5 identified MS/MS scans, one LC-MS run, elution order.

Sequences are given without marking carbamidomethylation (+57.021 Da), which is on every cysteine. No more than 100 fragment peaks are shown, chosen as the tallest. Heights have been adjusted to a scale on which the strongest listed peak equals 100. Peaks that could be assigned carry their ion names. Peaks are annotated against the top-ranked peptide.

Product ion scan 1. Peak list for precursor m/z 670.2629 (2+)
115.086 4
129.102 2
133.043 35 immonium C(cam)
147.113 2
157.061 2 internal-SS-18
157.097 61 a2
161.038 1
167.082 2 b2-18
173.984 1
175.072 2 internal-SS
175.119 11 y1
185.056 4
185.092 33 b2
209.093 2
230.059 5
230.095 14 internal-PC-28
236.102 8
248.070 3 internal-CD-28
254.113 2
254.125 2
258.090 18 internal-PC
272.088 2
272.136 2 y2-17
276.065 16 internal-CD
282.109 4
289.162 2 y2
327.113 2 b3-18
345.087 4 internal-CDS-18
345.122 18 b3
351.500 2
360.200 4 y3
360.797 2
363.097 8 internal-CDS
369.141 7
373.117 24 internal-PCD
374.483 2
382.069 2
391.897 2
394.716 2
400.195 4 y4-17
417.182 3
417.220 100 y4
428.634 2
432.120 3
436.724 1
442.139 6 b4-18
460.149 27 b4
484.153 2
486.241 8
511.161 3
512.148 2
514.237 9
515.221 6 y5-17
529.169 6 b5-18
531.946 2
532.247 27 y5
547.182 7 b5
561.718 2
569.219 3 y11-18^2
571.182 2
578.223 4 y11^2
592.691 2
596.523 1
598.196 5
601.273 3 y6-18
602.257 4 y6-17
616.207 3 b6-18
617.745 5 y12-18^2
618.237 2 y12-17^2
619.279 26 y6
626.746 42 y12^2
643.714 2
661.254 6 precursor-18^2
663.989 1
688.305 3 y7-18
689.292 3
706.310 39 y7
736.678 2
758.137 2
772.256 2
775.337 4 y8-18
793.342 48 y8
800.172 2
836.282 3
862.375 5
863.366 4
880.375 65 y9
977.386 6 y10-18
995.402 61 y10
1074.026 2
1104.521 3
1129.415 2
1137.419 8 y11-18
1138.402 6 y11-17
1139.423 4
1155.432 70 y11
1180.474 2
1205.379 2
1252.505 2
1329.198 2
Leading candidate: SPCDSSSSN[+0.9840]GANR (0.99)
PTMs: deamidation on N9 | Precursor error: +0.5 ppm | Measured neutral mass: 1338.511 Da

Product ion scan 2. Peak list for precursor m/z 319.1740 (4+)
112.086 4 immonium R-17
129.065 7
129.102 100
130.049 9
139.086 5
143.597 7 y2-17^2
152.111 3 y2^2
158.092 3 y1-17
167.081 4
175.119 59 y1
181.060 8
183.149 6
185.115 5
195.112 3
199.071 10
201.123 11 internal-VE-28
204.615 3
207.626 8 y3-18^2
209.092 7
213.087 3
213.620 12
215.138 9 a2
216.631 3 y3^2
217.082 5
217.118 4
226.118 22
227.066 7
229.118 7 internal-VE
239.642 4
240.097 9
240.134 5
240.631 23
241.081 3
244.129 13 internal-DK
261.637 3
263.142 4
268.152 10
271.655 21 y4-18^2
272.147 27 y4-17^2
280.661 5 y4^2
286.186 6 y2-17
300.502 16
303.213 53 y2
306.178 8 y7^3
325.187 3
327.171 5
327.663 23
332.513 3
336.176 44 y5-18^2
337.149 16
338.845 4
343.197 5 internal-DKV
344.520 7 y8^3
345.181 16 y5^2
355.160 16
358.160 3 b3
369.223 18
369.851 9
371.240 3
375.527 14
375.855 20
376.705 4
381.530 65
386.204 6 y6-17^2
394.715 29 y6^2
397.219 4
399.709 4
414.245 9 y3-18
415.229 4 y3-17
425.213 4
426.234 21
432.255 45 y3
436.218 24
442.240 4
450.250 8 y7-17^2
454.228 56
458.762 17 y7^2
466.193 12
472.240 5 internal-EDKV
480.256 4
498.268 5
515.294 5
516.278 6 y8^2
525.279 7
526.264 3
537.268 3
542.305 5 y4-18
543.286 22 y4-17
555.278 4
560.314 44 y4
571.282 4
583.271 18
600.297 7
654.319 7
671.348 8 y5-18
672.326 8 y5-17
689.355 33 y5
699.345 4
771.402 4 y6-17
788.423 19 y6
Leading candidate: LEDKVEQEKR (0.99)
PTMs: none | Precursor error: -0.4 ppm | Measured neutral mass: 1272.667 Da

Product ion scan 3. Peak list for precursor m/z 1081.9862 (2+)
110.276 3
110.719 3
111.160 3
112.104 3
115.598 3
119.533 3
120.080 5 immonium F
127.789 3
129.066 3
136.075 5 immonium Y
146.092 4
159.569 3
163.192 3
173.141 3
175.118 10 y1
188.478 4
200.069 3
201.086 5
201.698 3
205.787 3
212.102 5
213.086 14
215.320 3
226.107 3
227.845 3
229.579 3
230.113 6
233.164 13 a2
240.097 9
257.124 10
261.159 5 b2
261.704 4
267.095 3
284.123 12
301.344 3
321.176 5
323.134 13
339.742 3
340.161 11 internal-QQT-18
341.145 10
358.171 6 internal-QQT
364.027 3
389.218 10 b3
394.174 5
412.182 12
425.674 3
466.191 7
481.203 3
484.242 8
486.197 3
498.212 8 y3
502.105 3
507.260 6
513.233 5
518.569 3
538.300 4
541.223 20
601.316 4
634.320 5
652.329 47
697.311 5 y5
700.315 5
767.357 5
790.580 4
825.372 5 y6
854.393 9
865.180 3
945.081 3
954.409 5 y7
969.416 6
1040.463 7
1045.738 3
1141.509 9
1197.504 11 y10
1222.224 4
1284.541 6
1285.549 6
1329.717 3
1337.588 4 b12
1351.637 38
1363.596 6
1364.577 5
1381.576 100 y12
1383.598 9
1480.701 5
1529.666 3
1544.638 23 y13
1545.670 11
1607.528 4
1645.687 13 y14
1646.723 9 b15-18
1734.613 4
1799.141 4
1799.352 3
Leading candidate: FIQQTYPSGGEEQAQYCR isolated at M+1 (0.90)
PTMs: only the fixed ones | Measured neutral mass: 2161.958 Da (M+1 peak)

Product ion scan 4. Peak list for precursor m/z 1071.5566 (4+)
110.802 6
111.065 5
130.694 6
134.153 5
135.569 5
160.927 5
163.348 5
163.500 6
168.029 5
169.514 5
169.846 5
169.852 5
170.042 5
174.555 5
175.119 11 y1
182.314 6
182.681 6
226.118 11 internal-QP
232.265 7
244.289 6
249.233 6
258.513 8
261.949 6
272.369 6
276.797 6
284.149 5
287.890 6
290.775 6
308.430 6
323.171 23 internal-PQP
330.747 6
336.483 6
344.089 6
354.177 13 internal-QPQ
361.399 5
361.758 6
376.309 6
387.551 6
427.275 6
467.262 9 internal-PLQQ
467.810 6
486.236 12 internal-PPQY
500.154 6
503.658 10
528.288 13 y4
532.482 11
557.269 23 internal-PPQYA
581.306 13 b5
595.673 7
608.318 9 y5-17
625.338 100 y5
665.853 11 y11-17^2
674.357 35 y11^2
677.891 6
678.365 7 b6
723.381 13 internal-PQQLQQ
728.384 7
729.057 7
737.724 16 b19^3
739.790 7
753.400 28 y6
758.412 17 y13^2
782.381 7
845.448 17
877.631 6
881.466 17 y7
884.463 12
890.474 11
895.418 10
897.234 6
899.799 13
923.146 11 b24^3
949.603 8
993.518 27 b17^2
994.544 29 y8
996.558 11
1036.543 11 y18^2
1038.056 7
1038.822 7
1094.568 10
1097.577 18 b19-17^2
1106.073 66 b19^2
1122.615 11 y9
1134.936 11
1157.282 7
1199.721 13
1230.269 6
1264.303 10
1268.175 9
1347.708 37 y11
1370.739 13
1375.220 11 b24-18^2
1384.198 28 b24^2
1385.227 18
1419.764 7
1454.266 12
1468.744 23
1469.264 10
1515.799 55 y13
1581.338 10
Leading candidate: KLSDHPPTLPLQQHQHQPQPPQYAPAPQQLQQPPQQR isolated at M+1 (0.90)
PTMs: none | Measured neutral mass: 4282.197 Da (M+1 peak)

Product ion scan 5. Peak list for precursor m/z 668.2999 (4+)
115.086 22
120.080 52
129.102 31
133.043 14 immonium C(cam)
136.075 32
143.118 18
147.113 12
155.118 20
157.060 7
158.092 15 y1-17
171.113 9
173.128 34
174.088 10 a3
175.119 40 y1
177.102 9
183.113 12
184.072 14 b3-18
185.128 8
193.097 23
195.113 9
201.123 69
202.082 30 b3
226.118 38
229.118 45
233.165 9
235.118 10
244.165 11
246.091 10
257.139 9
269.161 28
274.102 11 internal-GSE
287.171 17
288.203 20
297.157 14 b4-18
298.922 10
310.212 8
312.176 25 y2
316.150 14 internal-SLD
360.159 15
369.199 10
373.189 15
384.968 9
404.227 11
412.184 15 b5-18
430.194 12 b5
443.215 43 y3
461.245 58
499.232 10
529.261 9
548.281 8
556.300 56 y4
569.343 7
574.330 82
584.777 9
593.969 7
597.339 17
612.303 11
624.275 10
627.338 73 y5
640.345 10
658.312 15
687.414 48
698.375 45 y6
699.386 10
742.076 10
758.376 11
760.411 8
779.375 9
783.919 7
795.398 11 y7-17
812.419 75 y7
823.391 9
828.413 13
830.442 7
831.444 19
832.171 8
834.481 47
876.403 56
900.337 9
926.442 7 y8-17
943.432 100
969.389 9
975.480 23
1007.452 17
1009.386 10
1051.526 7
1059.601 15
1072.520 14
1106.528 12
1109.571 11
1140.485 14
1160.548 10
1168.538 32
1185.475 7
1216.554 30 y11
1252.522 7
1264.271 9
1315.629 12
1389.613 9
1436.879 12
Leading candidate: GGSLDINDGHCGTGLGSEMNAALMHR (0.90)
PTMs: only the fixed ones | Precursor error: -1.5 ppm | Measured neutral mass: 2669.170 Da

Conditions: Organism(s): Homo sapiens. Conditions of this sample: clinical group: histologically normal; time: adult; material: CD8+ T cells; extract: SDS-PAGE gel protein fractionation; method: gel fractionation, LTQ Orbitrap Elite; fraction: 16. Protein cleavage by trypsin. Fragmentation = HCD.